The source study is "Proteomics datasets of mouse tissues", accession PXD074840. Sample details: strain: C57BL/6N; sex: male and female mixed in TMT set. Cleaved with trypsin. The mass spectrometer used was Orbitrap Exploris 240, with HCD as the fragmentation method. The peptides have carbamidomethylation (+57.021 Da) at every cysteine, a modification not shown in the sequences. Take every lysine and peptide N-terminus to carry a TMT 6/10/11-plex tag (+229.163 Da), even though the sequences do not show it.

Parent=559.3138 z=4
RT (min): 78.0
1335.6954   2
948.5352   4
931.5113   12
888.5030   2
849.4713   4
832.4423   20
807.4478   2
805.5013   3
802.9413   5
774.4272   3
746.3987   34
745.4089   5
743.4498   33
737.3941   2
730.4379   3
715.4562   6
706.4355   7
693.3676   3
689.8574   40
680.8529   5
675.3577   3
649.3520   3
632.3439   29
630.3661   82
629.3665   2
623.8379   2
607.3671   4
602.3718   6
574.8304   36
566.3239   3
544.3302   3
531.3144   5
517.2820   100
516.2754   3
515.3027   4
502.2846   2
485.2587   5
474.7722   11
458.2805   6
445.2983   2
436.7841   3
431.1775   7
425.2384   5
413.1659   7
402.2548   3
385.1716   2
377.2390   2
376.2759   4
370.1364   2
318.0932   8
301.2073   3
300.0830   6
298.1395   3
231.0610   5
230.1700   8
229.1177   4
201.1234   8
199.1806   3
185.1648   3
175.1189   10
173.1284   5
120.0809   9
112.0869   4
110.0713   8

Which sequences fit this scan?
#1 ATDLLLDDSLVSLFGNRR: very high

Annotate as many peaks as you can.
y1 +R 175.1189 | y4 +GNR 502.2846 | y5 +F 649.3520 | y7 +SL 849.4713 | y7²⁺ 425.2384 | y8 +V 948.5352 | y8²⁺ 474.7722 | y9²⁺ +L 531.3144 | y10²⁺ +S 574.8304 | y11²⁺ +D 632.3439 | y12²⁺ +D 689.8574 | y13²⁺ +L 746.3987 | y14²⁺ +L 802.9413 | b1 +A 301.2073 | b2 +T 402.2548 | b3 +D 517.2820 | b4 +L 630.3661 | b5 +L 743.4498 | y4-NH3 485.2587 | y6-NH3 745.4089 | y7-NH3 832.4423 | y8-NH3 931.5113 | y12-H2O²⁺ 680.8529 | y13-H2O²⁺ 737.3941 | a4 602.3718 | a5 715.4562 | internal SL-CO 173.1284 | internal SL 201.1234 | internal DL 229.1177 | internal DD 231.0610 | internal DDS-H2O 300.0830 | internal DDS 318.0932 | internal LDDS 431.1775 | imm. R-NH3 112.0869 | imm. F 120.0809 | whole tag 230.1700

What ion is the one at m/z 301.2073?
Peak m/z 301.2073 -> b1: the first residue (A), charge 1+.

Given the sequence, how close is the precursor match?
Theory gives m/z 559.3140; the error is then -0.4 ppm.